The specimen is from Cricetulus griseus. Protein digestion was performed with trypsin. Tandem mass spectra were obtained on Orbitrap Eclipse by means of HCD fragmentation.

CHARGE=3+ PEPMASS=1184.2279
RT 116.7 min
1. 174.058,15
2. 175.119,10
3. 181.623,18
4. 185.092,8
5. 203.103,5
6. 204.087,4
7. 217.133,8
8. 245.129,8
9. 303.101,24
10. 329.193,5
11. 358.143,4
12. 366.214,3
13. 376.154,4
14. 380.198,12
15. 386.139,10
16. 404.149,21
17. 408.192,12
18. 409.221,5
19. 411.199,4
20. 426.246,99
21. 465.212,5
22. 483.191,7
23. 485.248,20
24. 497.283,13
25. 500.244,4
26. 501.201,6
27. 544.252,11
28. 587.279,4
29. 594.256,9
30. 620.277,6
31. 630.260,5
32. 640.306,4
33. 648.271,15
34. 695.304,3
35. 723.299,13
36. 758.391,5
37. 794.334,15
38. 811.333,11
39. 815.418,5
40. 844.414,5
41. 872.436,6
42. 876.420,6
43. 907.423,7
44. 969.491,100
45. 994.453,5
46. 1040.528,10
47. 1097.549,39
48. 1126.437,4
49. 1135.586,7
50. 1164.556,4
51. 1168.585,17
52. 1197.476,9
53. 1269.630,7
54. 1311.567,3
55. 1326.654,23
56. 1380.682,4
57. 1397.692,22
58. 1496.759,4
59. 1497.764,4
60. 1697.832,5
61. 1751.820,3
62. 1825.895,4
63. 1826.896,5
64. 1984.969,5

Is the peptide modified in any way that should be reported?
Yes. Modification(s): acetylation on the N-terminus.

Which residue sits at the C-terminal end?
Arginine, written R.

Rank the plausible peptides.
(ac)-METPFYGEEALSGLSAGASNVAGTAGAPGGGGFAPPGR
Chance of being right: 99%

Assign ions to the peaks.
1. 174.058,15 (b1)
2. 175.119,10 (y1)
3. 181.623,18 (none)
4. 185.092,8 (none)
5. 203.103,5 (none)
6. 204.087,4 (none)
7. 217.133,8 (int. PF-CO)
8. 245.129,8 (int. PF)
9. 303.101,24 (b2)
10. 329.193,5 (y3)
11. 358.143,4 (none)
12. 366.214,3 (none)
13. 376.154,4 (a3)
14. 380.198,12 (none)
15. 386.139,10 (b3-H2O)
16. 404.149,21 (b3)
17. 408.192,12 (int. PFY)
18. 409.221,5 (y4-NH3)
19. 411.199,4 (none)
20. 426.246,99 (y4)
21. 465.212,5 (int. PFYG)
22. 483.191,7 (b4-H2O)
23. 485.248,20 (y11(2+))
24. 497.283,13 (y5)
25. 500.244,4 (none)
26. 501.201,6 (b4)
27. 544.252,11 (none)
28. 587.279,4 (none)
29. 594.256,9 (int. PFYGE)
30. 620.277,6 (a5)
31. 630.260,5 (b5-H2O)
32. 640.306,4 (none)
33. 648.271,15 (b5)
34. 695.304,3 (none)
35. 723.299,13 (int. PFYGEE)
36. 758.391,5 (y8)
37. 794.334,15 (none)
38. 811.333,11 (b6)
39. 815.418,5 (y9)
40. 844.414,5 (none)
41. 872.436,6 (y10)
42. 876.420,6 (y21-NH3(2+))
43. 907.423,7 (none)
44. 969.491,100 (y11)
45. 994.453,5 (none)
46. 1040.528,10 (y12)
47. 1097.549,39 (y13)
48. 1126.437,4 (b9)
49. 1135.586,7 (none)
50. 1164.556,4 (none)
51. 1168.585,17 (y14)
52. 1197.476,9 (b10)
53. 1269.630,7 (y15)
54. 1311.567,3 (none)
55. 1326.654,23 (y16)
56. 1380.682,4 (none)
57. 1397.692,22 (y17)
58. 1496.759,4 (y18)
59. 1497.764,4 (y18+i)
60. 1697.832,5 (y20)
61. 1751.820,3 (none)
62. 1825.895,4 (y22)
63. 1826.896,5 (y22+i)
64. 1984.969,5 (none)

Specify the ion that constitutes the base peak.
The ion y11 accounts for m/z 969.491: the last 11 residues (PGGGGFAPPGR), charge 1+.

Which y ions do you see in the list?
y1, y3, y4, y5, y8, y9, y10, y11, y12, y13, y14, y15, y16, y17, y18, y20 and y22.